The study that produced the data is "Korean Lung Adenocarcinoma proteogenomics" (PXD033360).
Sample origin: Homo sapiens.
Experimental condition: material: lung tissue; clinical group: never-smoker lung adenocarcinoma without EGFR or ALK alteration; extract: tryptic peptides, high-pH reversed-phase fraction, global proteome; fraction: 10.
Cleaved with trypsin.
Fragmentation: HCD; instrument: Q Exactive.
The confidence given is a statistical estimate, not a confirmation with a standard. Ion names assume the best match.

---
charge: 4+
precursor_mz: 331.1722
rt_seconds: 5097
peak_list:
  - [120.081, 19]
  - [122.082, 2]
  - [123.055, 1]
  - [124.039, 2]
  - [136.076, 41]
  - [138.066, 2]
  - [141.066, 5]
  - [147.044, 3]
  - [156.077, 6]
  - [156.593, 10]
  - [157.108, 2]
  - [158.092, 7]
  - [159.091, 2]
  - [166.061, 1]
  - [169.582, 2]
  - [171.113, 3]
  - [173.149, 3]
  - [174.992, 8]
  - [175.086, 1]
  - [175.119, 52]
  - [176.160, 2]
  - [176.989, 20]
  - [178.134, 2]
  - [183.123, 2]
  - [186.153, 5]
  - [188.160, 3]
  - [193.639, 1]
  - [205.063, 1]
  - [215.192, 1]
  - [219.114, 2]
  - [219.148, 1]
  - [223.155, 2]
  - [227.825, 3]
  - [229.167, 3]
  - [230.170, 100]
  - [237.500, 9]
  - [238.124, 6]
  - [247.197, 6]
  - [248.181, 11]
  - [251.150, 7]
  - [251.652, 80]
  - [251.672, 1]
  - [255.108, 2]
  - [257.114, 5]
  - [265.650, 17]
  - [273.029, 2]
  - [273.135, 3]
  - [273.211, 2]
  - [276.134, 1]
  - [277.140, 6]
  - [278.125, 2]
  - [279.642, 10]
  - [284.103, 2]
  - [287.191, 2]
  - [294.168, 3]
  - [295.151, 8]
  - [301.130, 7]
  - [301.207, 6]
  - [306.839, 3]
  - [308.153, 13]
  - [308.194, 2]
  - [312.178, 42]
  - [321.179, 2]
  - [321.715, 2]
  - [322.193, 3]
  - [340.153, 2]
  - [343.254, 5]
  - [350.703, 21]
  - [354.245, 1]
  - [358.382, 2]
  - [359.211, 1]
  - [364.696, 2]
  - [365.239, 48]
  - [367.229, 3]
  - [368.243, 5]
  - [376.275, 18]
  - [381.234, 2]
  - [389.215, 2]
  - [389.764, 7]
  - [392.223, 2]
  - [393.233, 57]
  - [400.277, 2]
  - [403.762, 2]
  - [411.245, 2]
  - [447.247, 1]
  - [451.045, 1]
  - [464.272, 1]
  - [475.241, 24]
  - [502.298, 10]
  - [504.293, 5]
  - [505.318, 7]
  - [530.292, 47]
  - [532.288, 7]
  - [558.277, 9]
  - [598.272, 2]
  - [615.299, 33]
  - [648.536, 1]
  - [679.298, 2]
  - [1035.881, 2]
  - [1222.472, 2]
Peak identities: 175.119 y1, 312.178 y2, 156.593 y2 2+, 475.241 y3, 238.124 y3 2+, 679.298 y5, 340.153 y5 2+, 393.233 b1, 530.292 b2, 265.650 b2 2+, 322.193 b3 2+, 350.703 b4 2+, 157.108 y1-H2O, 158.092 y1-NH3, 294.168 y2-H2O, 295.151 y2-NH3, 558.277 y4-CH4SO, 615.299 y5-CH4SO, 308.153 y5-CH4SO 2+, 365.239 a1, 502.298 a2, 171.113 internal LG, 205.063 internal GM[Oxidation], 223.155 internal HL-CO, 251.150 internal HL, 273.135 internal YH-CO, 301.130 internal YH, 136.076 Imm-Y, 230.170 cleaved tag
Plausible peptides:
#1 [TMT6plex]-YHLGM[Oxidation]YHR	0.99
Molecular formula: C57[13C]4H89N16[15N]O14S
Precursor mass error: -0.2 ppm
Matched intensity: 63%
Backbone bonds with an ion: 7 of 7
From protein: 2-oxoglutarate dehydrogenase complex component E1 (OGDH, Q02218)
Location: 349-356
Organism: Homo sapiens
Measured neutral mass: 1320.660 Da